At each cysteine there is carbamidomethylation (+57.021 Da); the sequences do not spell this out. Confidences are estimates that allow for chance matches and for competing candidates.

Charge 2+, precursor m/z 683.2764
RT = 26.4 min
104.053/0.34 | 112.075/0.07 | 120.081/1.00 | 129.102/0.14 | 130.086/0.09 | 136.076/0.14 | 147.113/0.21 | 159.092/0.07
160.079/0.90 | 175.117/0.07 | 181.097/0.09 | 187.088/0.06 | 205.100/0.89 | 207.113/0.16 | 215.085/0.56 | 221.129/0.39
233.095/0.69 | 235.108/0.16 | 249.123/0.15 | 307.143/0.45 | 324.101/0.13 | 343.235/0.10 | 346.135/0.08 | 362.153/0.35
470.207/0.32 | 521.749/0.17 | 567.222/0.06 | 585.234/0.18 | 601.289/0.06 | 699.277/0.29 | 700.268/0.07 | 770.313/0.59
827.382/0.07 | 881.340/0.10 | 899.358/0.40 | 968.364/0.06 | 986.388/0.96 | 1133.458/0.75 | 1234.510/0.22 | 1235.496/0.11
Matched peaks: 147.113 -> y1, 307.143 -> y2, 470.207 -> y3, 585.234 -> y4, 699.277 -> y5, 770.313 -> y6, 899.358 -> y7, 986.388 -> y8, 1133.458 -> y9, 1234.510 -> y10, 233.095 -> b2, 129.102 -> y1-H2O, 130.086 -> y1-NH3, 567.222 -> y4-H2O, 881.340 -> y7-H2O, 215.085 -> b2-H2O, 362.153 -> b3-H2O, 205.100 -> a2, 207.113 -> internal FS-CO, 221.129 -> internal TF-CO, 235.108 -> internal FS, 249.123 -> internal TF, 324.101 -> internal YC, 104.053 -> imm M, 120.081 -> imm F, 136.076 -> imm Y
Candidates, best first:
  MTFSEANDYCK 0.99
PTMs: only the fixed ones; Elemental formula: C57H84N14O21S2; Calculated mass: 1364.5377 Da; Mass error: +0.4 ppm; Cleavages seen: 10 of 10; Protein: C-type lectin domain-containing protein (PSYICH_LOCUS7858, A0A9P0CV04); Taxon: Psylliodes chrysocephalus; Measured neutral mass: 1364.538 Da; Stretches of unproven order: none

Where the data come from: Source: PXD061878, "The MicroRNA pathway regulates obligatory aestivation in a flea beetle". Sample source (organism): Psylliodes chrysocephalus. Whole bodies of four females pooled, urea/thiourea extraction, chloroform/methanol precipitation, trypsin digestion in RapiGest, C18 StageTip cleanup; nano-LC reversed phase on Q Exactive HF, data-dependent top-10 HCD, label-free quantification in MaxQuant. Digested with trypsin. Fragmentation by HCD.